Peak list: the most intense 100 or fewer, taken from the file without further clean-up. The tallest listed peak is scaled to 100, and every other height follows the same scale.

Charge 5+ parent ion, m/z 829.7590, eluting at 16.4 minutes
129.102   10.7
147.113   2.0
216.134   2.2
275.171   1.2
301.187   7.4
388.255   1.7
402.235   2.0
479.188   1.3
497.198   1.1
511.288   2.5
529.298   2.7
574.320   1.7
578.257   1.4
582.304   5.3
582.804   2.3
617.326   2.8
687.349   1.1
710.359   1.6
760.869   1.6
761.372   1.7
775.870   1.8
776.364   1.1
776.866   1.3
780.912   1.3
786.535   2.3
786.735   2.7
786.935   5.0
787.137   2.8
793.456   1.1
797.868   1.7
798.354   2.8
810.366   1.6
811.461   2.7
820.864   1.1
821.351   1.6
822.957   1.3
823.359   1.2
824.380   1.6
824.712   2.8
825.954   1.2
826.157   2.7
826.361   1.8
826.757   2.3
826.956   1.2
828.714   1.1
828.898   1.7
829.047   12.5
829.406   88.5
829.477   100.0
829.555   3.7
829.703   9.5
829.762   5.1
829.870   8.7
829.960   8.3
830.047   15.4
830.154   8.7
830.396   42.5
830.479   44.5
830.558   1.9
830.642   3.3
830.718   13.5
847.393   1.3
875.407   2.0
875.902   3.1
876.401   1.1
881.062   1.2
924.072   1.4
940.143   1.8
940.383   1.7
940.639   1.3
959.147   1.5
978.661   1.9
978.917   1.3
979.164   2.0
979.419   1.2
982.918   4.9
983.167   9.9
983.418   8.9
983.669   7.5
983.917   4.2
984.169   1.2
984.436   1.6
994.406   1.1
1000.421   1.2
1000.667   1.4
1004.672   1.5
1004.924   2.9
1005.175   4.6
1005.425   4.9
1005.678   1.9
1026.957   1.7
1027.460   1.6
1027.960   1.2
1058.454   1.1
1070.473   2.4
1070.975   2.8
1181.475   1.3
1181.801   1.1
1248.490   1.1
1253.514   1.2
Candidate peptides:
1) KSPGDEDDKDC[+57.0215]KEEEN[+0.9840]KSSSEGGDAGNDTRNTTSDLQK (low, 60%)
2) KSPGDEDDKDC[+57.0215]KEEENKSSSEGGDAGNDTRNTTSDLQK picked at isotope +1 (very low, 25%)
The 1 Da shift has two readings: isotope or deamidation.
Measured neutral mass: 4143.759 Da
Interpreted peaks, taking the likeliest candidate: 129.102 [y1-H2O], 830.154 [precursor^5 2nd isotope], 829.960 [precursor^5 isotope], 582.304 [y10++], 829.762 [precursor^5], 786.935 [y36^5 isotope], 875.902 [y17++ isotope], 787.137 [y36^5 2nd isotope], 1070.975 [y21++ isotope], 786.735 [y36^5], 826.157 [precursor-H2O^5], 1070.473 [y21++], 582.804 [y10++ isotope], 216.134 [b2], 147.113 [y1], 875.407 [y17++], 826.361 [precursor-NH3^5], 761.372 [y14++ isotope], 388.255 [y3], 1026.957 [y20++], 1027.460 [y20++ isotope], 760.869 [y14++], 1027.960 [y20++ 2nd isotope], 881.062 [y25+++], 275.171 [y2], 876.401 [y17++ 2nd isotope], 994.406 [b17-H2O++]

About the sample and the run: This one is from Homo sapiens. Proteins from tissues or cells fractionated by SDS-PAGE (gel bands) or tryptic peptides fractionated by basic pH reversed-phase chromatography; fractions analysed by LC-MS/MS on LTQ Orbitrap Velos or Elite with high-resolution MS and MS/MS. Proteolytic enzyme: trypsin. Fragmentation type: HCD.